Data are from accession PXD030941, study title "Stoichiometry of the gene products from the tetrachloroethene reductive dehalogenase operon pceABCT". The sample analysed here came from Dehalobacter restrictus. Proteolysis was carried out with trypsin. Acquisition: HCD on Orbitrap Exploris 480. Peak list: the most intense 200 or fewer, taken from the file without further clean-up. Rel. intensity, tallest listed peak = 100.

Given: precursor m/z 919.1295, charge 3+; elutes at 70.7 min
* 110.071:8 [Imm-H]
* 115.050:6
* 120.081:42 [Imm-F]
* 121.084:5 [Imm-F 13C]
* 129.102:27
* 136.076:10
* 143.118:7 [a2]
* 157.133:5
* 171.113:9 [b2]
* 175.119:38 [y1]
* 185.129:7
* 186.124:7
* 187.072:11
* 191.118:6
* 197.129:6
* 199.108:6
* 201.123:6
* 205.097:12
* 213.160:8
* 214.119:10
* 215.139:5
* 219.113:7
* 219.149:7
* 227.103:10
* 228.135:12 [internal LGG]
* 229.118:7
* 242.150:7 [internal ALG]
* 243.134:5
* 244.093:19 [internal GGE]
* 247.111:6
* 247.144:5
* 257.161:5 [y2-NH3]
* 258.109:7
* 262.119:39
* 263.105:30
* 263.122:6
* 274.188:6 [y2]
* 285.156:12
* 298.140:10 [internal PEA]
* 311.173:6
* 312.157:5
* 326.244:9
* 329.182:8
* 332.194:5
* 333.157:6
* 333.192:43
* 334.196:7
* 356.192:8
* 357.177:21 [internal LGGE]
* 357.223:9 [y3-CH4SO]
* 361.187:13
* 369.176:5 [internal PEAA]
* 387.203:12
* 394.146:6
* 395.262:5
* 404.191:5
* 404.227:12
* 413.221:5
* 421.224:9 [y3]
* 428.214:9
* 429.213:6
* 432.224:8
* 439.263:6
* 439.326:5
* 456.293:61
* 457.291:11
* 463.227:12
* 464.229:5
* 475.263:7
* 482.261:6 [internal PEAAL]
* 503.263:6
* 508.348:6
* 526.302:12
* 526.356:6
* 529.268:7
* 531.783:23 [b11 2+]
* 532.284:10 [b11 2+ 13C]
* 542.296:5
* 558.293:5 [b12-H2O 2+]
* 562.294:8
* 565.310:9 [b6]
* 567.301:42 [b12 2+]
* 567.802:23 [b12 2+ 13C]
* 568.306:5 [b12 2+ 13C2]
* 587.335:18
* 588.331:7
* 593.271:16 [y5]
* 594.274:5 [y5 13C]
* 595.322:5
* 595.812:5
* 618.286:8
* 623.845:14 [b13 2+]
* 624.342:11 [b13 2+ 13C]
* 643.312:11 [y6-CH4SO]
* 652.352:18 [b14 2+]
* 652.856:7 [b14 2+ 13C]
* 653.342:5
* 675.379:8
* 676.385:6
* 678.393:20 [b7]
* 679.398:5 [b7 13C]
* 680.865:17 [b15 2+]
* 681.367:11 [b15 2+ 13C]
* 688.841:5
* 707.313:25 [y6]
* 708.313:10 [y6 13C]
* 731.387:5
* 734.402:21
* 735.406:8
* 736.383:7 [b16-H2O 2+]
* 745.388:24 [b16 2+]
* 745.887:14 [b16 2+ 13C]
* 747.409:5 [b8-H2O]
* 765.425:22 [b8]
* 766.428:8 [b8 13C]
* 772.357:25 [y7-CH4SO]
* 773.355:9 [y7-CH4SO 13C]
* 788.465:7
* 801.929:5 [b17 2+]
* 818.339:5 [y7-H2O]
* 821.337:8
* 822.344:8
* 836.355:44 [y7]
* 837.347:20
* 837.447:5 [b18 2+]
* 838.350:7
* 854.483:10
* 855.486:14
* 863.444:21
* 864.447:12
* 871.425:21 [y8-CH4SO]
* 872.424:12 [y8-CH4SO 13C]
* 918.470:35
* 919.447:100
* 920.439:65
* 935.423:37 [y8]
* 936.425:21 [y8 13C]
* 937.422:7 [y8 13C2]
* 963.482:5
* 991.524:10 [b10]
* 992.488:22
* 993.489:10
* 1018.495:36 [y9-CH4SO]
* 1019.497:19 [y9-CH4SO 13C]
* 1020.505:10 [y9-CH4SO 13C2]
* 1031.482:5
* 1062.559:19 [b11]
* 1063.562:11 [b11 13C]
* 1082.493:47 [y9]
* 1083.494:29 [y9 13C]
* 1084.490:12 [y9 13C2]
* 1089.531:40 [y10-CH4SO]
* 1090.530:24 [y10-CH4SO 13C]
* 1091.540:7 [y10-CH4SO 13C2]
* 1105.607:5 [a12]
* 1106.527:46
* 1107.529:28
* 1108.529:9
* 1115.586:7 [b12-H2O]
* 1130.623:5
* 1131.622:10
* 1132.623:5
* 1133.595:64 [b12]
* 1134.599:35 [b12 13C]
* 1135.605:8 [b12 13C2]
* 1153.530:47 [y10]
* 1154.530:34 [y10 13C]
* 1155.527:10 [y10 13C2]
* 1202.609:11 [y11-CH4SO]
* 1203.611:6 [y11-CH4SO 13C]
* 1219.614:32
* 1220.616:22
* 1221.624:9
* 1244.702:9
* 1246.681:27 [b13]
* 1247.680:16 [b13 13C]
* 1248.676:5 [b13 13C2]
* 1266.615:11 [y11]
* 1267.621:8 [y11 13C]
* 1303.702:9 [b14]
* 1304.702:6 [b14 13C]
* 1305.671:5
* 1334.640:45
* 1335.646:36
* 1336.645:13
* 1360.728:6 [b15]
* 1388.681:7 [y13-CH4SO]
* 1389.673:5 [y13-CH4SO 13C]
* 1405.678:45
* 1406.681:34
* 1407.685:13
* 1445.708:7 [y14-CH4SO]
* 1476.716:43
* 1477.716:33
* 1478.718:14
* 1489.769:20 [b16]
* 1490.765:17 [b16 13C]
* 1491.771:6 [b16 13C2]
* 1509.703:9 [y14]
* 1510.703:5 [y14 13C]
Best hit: GLSIGHISPEAALGGEIAFVENGDM[+15.9949]VR - near certain
Elemental formula: C119H191N33O40S
Precursor error: +0.7 ppm
Share of listed intensity explained: 49%
Bonds covered: 20 of 26
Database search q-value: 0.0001
Species: Dehalobacter restrictus
Stretches of unproven order: G1-L2, S3-H6, P9-E10, G23-D24